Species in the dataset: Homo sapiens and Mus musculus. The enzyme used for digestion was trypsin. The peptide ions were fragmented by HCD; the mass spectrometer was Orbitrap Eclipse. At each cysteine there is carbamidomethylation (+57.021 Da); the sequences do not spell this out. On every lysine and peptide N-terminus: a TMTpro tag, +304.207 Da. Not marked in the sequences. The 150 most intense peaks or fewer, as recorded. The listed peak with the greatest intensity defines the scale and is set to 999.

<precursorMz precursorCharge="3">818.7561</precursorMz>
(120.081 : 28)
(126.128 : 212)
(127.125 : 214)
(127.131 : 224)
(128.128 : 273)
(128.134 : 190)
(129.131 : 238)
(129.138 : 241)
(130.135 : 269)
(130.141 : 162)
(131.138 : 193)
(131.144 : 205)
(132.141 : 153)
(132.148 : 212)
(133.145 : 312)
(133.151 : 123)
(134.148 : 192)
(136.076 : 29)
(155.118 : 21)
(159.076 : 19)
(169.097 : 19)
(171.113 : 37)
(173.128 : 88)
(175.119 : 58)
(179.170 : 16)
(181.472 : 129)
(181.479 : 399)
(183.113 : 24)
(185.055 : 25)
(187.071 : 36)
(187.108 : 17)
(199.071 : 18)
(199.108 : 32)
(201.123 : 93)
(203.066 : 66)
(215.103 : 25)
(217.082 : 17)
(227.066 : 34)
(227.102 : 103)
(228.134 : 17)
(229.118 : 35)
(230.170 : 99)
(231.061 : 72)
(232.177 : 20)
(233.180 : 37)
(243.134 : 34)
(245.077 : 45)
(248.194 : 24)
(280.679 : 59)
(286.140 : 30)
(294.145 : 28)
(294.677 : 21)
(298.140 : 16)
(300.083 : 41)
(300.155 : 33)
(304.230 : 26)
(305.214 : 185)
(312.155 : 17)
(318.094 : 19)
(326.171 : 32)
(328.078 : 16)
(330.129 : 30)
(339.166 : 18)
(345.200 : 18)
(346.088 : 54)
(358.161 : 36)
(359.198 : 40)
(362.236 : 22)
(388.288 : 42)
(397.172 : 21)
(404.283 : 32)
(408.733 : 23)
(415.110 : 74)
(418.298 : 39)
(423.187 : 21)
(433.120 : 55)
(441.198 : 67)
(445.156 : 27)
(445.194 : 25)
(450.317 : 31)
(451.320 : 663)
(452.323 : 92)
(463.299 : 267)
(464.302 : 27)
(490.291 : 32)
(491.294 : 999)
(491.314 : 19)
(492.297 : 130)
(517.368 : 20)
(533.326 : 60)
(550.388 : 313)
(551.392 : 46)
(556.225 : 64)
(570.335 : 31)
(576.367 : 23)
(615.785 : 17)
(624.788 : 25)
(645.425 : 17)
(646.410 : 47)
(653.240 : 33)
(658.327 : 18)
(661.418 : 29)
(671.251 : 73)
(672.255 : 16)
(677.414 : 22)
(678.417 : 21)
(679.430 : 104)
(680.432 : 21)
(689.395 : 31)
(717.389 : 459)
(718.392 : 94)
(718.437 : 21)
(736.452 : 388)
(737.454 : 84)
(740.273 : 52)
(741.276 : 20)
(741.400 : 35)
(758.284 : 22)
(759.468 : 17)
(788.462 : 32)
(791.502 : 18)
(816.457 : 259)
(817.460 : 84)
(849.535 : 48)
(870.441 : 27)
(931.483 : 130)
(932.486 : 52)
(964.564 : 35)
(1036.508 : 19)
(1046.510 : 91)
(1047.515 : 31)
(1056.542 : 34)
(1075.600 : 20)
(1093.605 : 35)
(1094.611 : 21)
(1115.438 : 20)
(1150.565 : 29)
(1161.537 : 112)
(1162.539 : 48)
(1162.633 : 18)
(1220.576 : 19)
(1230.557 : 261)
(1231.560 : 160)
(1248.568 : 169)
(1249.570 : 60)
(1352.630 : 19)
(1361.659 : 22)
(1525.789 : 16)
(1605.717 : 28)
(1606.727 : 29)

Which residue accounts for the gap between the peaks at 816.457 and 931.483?
Observed 115.026, residue mass 115.027, matched to aspartate (D).

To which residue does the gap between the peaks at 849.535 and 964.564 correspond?
A difference of 115.029 is observed; it matches aspartate (D), residue mass 115.027.

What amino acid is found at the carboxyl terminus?
K = lysine.

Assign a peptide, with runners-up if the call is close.
WPEVDDDSIEDLGEVK
Reliability: 99%

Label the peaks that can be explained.
451.320	y(1)
550.388	y(2)
679.430	y(3)
736.452	y(4)
849.535	y(5)
964.564	y(6)
1093.605	y(7)
491.294	b(1)
717.389	b(3)
816.457	b(4)
931.483	b(5)
1046.510	b(6)
1161.537	b(7)
1248.568	b(8)
1361.659	b(9)
1605.717	b(11)
661.418	y(3)-H2O
718.437	y(4)-H2O
1075.600	y(7)-H2O
570.335	b(2)-H2O
1230.557	b(8)-H2O
463.299	a(1)
689.395	a(3)
788.462	a(4)
1220.576	a(8)
159.076	int GE-CO
171.113	int LG
173.128	int SI-CO
183.113	int SI-H2O
185.055	int DS-H2O
187.071	int GE
187.108	int VD-CO
199.108	int PE-CO
201.123	int SI
203.066	int DS
215.103	int VD
217.082	int ED-CO
227.066	int ED-H2O
227.102	int PE
229.118	int EV
231.061	int DD
243.134	int IE
245.077	int ED
286.140	int DLG
300.083	int DDS-H2O
300.155	int LGE
318.094	int DDS
326.171	int PEV
330.129	int VDD
346.088	int DDD
358.161	int IED
433.120	int DDDS
441.198	int PEVD
445.156	int VDDD
445.194	int DSIE
556.225	int PEVDD
671.251	int PEVDDD
305.214	tag ion
126.128	reporter
127.125	reporter
127.131	reporter
128.128	reporter
128.134	reporter
129.131	reporter
129.138	reporter
130.135	reporter
130.141	reporter
131.138	reporter
131.144	reporter
132.141	reporter
132.148	reporter
133.145	reporter
133.151	reporter
134.148	reporter
452.323	y(1) iso1
464.302	a(1) iso1
492.297	b(1) iso1
551.392	y(2) iso1
672.255	int PEVDDD iso1
680.432	y(3) iso1
718.392	b(3) iso1
737.454	y(4) iso1
817.460	b(4) iso1
932.486	b(5) iso1
1047.515	b(6) iso1
1094.611	y(7) iso1
1162.539	b(7) iso1
1231.560	b(8)-H2O iso1
1249.570	b(8) iso1
1606.727	b(11) iso1

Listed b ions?
b1, b3, b4, b5, b6, b7, b8, b9 and b11.

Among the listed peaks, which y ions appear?
y1, y2, y3, y4, y5, y6 and y7.

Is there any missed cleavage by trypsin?
Missed cleavages: none.